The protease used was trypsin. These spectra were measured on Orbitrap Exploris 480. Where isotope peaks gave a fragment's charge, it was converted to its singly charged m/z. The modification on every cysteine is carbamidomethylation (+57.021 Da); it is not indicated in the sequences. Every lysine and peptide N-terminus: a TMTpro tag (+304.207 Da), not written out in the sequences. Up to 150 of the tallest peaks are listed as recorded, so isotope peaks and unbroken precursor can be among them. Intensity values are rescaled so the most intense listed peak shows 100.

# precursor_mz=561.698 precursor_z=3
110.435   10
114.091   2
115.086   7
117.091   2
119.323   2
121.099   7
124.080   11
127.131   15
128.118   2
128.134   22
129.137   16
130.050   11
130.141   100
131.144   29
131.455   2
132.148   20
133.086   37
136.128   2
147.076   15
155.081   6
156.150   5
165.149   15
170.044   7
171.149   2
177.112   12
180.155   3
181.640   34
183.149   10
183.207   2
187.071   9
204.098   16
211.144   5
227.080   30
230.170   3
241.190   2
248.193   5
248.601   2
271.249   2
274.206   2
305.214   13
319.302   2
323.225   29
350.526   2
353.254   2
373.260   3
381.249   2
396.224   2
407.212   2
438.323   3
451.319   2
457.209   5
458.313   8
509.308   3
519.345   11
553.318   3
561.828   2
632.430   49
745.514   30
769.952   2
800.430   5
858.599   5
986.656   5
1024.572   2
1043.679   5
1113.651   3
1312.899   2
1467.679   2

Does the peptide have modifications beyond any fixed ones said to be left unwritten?
No modifications to list.

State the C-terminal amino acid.
Residue: glutamine (Q).

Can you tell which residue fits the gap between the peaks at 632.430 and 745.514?
A gap of 113.084 fits leucine or isoleucine (L/I), residue mass 113.084.

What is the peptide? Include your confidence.
- TILIIGAGPIIIGQ | 99%

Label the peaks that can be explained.
127.131  tag reporter
128.134  tag reporter
129.137  tag reporter
130.141  tag reporter
131.144  tag reporter
132.148  tag reporter
147.076  y1
187.071  y2-17
204.098  y2
305.214  cleaved tag
381.249  internal GPII
519.345  b2
632.430  b3
745.514  b4
858.599  b5
986.656  b7
1043.679  b8

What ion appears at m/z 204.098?
You are looking at y2 at m/z 204.098, which corresponds to the last 2 residues (GQ), charge 1+.

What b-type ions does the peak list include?
b2, b3, b4, b5, b7 and b8.

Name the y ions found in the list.
y1 and y2.

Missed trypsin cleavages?
No site was missed.